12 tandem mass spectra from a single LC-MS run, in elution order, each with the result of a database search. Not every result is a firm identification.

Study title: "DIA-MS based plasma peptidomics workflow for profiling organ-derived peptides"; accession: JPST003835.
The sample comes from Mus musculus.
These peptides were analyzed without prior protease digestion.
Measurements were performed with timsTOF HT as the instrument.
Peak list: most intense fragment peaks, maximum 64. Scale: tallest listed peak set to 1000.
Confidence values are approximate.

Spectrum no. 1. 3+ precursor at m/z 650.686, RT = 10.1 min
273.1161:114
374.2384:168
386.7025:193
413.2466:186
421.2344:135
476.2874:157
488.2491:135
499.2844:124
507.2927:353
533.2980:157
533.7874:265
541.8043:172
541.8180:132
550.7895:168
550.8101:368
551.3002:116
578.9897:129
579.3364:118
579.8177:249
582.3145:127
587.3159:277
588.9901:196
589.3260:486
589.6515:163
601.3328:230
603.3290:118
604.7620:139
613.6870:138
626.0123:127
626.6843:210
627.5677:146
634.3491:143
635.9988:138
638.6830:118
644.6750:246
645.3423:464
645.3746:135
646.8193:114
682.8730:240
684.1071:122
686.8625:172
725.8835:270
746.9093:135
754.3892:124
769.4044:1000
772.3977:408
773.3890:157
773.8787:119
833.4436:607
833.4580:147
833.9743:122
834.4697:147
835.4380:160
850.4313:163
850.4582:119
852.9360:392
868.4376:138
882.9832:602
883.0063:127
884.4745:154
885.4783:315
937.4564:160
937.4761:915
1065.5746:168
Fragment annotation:
374.2384  y3+
850.4313  y9+
937.4761  y10+
1065.5746  y11+
533.2980  y11++
725.8835  y15++
769.4044  y16++
833.4436  y17++
882.9832  y18++
588.9901  y18+++
413.2466  b4+
587.3159  b6+
772.3977  b8+
386.7025  b8++
885.4783  b9+
507.2927  b10++
550.8101  b11++
686.8625  b15++
852.9360  b18++
645.3423  y13-NH3++
754.3892  b8-H2O+
868.4376  b9-NH3+
541.8043  b11-H2O++
644.6750  p-H2O+++
Match: GQVKSSGQLKSGGSAFGQVK
Confidence: high

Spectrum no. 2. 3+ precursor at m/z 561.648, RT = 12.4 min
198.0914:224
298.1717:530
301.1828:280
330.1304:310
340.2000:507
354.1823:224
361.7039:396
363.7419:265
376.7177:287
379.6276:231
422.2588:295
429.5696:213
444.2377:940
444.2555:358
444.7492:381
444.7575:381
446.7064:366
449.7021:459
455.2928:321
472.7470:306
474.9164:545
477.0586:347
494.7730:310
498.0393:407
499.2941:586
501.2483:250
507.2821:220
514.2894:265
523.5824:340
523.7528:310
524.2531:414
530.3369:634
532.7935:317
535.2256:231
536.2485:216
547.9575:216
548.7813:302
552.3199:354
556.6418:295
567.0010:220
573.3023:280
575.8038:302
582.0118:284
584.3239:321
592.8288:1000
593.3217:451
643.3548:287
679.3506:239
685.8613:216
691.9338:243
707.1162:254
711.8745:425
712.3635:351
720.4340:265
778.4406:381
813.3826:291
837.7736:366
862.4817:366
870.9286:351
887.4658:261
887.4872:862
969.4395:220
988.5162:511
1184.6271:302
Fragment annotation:
530.3369  y4+
887.4872  y7+
444.2377  y7++
988.5162  y8+
494.7730  y8++
1184.6271  y10+
592.8288  y10++
643.3548  y11++
301.1828  b3+
499.2941  b5+
584.3239  y10-NH3++
778.4406  b8-H2O+
Match: KATPTPVTPEMQRVK
Confidence: fairly high

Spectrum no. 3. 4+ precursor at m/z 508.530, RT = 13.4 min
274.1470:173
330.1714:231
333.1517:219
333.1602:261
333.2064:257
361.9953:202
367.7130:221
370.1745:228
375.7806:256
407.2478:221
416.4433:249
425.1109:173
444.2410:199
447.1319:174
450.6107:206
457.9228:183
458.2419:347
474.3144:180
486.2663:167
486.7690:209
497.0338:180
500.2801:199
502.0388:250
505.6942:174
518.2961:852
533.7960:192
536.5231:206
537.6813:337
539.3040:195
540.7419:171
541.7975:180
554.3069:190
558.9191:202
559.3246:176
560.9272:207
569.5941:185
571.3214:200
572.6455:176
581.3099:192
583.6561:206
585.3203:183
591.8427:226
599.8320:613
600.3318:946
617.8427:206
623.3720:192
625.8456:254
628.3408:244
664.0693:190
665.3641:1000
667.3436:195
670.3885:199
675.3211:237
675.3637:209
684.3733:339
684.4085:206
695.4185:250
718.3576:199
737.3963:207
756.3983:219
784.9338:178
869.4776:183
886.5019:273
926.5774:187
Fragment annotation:
518.2961  y5+
665.3641  y6+
571.3214  b6+
628.3408  b7+
756.3983  b8+
869.4776  b9+
599.8320  b13++
444.2410  y4-NH3+
500.2801  y5-H2O+
533.7960  b11-H2O++
675.3637  b15-NH3++
Match: GQLKSGGQLKSGGPAFGQVKS
Confidence: fairly high

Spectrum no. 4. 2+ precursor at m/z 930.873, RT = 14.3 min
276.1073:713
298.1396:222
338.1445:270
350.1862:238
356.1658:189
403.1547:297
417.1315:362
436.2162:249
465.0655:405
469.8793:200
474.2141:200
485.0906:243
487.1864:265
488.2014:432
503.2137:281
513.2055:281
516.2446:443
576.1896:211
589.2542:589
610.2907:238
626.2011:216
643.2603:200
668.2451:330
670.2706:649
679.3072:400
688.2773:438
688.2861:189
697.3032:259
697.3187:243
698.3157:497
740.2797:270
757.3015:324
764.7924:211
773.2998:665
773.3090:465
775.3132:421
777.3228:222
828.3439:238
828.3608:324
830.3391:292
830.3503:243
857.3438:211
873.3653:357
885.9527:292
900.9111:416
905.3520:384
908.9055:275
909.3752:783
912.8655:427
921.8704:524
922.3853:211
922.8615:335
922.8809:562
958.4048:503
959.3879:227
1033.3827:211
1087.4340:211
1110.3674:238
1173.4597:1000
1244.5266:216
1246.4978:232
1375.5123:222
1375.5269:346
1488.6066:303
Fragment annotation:
436.2162  y4+
610.2907  y6+
697.3187  y7+
828.3439  y8+
1173.4597  y11+
1244.5266  y12+
773.2998  y15++
873.3653  y17++
488.2014  b5+
688.2773  b7+
775.3132  b8+
1033.3827  b10+
679.3072  y7-H2O+
764.7924  y15-NH3++
298.1396  b3-H2O+
670.2706  b7-H2O+
757.3015  b8-H2O+
921.8704  p-H2O++
Match: DSIGDEASEEMSSSSSSR
Confidence: high

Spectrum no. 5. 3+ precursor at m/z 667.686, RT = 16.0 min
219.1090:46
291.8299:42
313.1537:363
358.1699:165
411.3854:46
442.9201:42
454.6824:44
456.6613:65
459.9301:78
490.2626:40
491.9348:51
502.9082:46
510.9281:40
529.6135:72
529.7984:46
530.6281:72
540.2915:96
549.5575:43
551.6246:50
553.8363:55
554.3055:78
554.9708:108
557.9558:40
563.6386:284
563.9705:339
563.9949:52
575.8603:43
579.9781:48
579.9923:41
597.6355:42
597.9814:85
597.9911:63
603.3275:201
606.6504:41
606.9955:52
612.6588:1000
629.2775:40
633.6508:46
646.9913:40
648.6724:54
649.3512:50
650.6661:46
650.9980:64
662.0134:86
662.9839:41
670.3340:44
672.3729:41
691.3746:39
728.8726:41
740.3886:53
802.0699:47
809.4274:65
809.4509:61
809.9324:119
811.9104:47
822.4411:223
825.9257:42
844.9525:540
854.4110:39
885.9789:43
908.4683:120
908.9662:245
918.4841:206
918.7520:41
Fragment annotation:
313.1537  y2+
822.4411  y14++
908.4683  y16++
358.1699  b4+
809.4274  b15++
844.9525  b16++
918.4841  b17++
219.1090  b5-H2O++
662.0134  p-NH3+++
809.9324  b15++ iso1
908.9662  y16++ iso1
Match: GKGDPKKPRGKMSSYAFF
Confidence: fairly high

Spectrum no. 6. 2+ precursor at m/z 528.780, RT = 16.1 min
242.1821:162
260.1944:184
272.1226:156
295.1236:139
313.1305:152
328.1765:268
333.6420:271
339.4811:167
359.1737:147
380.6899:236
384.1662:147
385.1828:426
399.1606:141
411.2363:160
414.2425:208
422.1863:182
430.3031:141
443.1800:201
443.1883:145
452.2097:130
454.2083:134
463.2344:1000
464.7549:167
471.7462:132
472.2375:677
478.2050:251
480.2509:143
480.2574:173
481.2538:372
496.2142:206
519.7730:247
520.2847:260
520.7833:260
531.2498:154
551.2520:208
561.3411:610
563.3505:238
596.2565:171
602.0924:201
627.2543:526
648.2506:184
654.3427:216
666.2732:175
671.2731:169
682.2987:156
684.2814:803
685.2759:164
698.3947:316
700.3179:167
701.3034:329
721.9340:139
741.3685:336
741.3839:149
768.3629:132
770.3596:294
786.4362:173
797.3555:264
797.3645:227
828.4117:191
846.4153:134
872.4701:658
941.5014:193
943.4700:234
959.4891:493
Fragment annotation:
260.1944  y2+
430.3031  y4+
561.3411  y5+
698.3947  y6+
872.4701  y8+
959.4891  y9+
480.2509  y9++
272.1226  b3+
496.2142  b5+
627.2543  b6+
684.2814  b7+
797.3645  b8+
463.2344  b9++
941.5014  y9-H2O+
471.7462  y9-NH3++
478.2050  b5-H2O+
666.2732  b7-H2O+
333.6420  b7-H2O++
519.7730  p-H2O++
399.1606  int SSSH
Match: PSSSHMGIKI
Confidence: high

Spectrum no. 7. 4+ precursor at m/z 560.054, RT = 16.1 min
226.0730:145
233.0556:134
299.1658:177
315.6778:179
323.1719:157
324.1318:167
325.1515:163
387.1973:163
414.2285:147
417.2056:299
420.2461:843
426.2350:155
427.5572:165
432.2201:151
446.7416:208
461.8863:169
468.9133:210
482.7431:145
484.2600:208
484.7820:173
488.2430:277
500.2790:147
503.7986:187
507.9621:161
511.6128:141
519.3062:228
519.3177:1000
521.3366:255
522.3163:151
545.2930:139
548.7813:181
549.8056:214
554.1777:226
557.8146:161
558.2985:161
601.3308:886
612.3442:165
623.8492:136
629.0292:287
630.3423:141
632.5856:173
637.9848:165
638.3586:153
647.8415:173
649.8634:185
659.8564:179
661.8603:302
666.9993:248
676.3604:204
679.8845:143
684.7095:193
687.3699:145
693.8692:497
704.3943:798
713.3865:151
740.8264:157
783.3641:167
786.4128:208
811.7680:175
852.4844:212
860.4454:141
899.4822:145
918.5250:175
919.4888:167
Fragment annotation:
420.2461  y4+
519.3177  y5+
704.3943  y7+
426.2350  y8++
684.7095  y21+++
601.3308  b6+
786.4128  b8+
557.8146  b11++
693.8692  b15++
630.3423  y6-NH3+
315.6778  y6-NH3++
687.3699  y7-NH3+
Match: GQLKSSGQLKSGGSAFGQVKSSV
Confidence: fairly high

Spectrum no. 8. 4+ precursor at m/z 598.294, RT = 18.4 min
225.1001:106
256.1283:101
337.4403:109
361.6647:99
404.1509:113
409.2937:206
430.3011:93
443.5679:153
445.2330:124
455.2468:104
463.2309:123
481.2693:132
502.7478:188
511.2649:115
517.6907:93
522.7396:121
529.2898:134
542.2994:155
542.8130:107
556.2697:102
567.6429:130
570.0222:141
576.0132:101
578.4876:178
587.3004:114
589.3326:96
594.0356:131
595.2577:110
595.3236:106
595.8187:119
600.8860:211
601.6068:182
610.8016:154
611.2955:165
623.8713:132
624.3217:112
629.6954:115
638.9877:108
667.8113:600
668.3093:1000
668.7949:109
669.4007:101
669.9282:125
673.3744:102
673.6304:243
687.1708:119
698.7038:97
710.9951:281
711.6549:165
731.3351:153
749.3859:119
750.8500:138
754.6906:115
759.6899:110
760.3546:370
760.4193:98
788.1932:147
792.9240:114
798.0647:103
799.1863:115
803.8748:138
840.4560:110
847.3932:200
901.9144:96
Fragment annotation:
430.3011  y4+
754.6906  y20+++
667.8113  b12++
710.9951  b20+++
901.9144  y17-H2O++
750.8500  b14-H2O++
594.0356  p-NH3++++
Match: GARERFSQSAEDPSSSHMGIKI
Confidence: low

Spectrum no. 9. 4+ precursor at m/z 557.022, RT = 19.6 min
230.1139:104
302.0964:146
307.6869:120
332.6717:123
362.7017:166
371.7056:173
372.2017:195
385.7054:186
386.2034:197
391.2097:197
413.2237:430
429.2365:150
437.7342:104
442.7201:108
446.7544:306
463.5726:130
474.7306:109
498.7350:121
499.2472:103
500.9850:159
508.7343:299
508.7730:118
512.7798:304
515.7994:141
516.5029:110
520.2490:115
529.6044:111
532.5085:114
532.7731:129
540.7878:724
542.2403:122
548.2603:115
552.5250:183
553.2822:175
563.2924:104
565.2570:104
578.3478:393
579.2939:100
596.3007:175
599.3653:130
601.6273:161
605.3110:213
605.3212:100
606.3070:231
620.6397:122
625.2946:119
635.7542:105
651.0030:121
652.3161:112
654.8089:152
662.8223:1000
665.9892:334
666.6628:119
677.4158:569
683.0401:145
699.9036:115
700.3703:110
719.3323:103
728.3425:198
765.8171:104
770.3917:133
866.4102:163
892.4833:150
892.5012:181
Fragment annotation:
578.3478  y4+
677.4158  y5+
892.5012  y7+
446.7544  y7++
540.7878  y9++
605.3110  y10++
662.8223  y11++
728.3425  y12++
665.9892  y17+++
230.1139  b2+
770.3917  b7+
385.7054  b7++
508.7343  b9++
596.3007  y10-H2O++
719.3323  y12-H2O++
765.8171  b14-H2O++
552.5250  p-H2O++++
Match: TQHKGFAMDEGMSQVRKQF
Confidence: fairly high

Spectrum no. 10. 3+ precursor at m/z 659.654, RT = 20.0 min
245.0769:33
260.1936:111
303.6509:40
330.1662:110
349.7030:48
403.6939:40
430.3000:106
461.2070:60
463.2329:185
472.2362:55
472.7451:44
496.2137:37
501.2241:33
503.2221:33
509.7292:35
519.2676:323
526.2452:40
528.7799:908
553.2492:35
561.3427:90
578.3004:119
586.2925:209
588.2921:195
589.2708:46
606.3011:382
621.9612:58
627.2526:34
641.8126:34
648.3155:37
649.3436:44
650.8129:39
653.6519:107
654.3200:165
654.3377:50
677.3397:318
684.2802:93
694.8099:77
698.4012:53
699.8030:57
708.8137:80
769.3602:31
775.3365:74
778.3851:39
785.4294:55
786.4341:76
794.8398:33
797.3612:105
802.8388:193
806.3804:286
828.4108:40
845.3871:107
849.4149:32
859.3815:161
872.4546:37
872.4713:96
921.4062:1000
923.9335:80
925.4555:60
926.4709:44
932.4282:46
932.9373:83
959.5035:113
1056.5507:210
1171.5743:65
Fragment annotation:
260.1936  y2+
430.3000  y4+
561.3427  y5+
698.4012  y6+
349.7030  y6++
785.4294  y7+
872.4713  y8+
959.5035  y9+
1056.5507  y10+
528.7799  y10++
1171.5743  y11+
586.2925  y11++
650.8129  y12++
519.2676  b4+
606.3011  b5+
303.6509  b5++
677.3397  b6+
806.3804  b7+
403.6939  b7++
921.4062  b8+
461.2070  b8++
509.7292  b9++
553.2492  b10++
708.8137  b13++
802.8388  b15++
859.3815  b16++
641.8126  y12-H2O++
588.2921  b5-H2O+
589.2708  b5-NH3+
330.1662  b6-H2O++
501.2241  b9-NH3++
699.8030  b13-H2O++
578.3004  a5+
649.3436  a6+
778.3851  a7+
653.6519  p-H2O+++
245.0769  int ED
496.2137  int PSSSH
627.2526  int PSSSHM
Match: RFSQSAEDPSSSHMGIKI
Confidence: high

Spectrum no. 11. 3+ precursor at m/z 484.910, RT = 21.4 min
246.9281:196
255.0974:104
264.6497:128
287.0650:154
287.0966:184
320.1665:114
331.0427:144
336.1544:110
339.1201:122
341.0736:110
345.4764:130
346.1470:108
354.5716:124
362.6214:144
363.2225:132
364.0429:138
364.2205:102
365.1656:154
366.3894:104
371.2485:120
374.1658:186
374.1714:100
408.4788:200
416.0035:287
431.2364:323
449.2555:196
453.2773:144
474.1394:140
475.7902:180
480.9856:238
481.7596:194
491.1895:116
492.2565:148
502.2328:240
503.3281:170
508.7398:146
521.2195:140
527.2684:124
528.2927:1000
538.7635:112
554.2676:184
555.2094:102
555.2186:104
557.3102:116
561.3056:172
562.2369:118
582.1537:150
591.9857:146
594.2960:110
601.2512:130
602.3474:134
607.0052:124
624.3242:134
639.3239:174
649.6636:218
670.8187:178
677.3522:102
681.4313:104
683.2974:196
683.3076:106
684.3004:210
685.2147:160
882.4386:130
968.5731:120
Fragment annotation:
431.2364  y3+
528.2927  y4+
264.6497  y4++
554.2676  b4+
683.3076  b5+
639.3239  y5-H2O+
320.1665  y5-H2O++
882.4386  y7-NH3+
374.1714  b3-NH3+
492.2565  int EPHK
555.2094  int DFYE
Match: KDFYELEPHKF
Confidence: fairly high

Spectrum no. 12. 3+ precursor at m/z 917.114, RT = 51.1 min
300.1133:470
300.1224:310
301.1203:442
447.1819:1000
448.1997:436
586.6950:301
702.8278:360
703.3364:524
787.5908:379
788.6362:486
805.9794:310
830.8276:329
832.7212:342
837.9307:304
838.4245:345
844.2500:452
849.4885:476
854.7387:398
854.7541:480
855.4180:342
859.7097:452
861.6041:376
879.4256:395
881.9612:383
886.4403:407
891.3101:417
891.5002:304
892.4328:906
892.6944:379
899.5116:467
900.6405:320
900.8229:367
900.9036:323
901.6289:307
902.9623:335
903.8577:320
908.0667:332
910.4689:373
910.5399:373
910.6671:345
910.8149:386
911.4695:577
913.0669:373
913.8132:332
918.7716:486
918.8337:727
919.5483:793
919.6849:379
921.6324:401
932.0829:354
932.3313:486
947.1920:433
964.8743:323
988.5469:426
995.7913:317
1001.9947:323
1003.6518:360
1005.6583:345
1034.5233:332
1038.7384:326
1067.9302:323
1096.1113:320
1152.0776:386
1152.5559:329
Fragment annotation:
702.8278  y12++
1152.0776  y20++
879.4256  y23+++
300.1224  b3+
447.1819  b4+
837.9307  b15++
911.4695  b16++
902.9623  b16-NH3++
Match: (ac)-ADAFVGTWKLVDSKNFDDYMKSLG
Confidence: low